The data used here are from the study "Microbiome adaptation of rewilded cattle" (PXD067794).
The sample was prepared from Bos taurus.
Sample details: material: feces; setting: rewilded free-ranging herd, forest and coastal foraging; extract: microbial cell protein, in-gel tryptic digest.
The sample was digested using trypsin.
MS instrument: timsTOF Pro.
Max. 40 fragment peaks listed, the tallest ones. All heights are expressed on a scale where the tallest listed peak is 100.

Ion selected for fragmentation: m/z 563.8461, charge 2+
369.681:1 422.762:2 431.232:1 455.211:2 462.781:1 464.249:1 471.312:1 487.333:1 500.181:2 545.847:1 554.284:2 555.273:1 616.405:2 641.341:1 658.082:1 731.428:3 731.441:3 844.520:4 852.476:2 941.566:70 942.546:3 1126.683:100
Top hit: GKPLDEVLKK, firm, 99%
Elemental formula: C51H91N13O15
Error: +1.7 ppm
Cleavages seen: 5 of 9
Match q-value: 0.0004
Precursor neutral mass: 1125.678 Da
Annotated peaks:
1126.683: prec
941.566: y8
844.520: y7
731.428: y6
616.405: y5
455.211: int PLDE
852.476: b8
422.762: y7++
554.284: int PLDEV
462.781: y8-NH3++